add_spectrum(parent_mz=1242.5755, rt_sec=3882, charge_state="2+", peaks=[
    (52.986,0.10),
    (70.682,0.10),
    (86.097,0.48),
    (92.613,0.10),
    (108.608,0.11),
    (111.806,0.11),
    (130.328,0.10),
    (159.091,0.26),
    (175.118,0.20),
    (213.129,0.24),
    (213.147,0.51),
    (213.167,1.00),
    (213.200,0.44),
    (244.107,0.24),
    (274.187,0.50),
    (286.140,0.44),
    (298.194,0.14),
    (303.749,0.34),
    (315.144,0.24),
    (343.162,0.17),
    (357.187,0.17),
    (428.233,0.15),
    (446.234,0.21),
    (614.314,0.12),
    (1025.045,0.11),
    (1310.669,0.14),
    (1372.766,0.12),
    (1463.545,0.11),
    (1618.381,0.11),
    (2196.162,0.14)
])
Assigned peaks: 86.097 [Imm-L/I], 159.091 [Imm-W], 175.118 [y1], 274.187 [y2], 286.140 [b3], 315.144 [int GWA], 343.162 [int GDIG], 428.233 [y4-H2O], 446.234 [y4]
Ranked matches:
1. IGDIGWAIQDYTENQNGYGDVR (prob. 60%)

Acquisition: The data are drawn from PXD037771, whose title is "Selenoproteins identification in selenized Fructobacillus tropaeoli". The biological source of the sample is Fructobacillus tropaeoli. The sample: strain: CRL 2034; material: cell-free extract; medium: MRSf; time: 24 h growth; extract: size-exclusion chromatography selenium peak fraction, trypsin digest. Cleaved with trypsin. Instrument and fragmentation method: Q Exactive HF, HCD.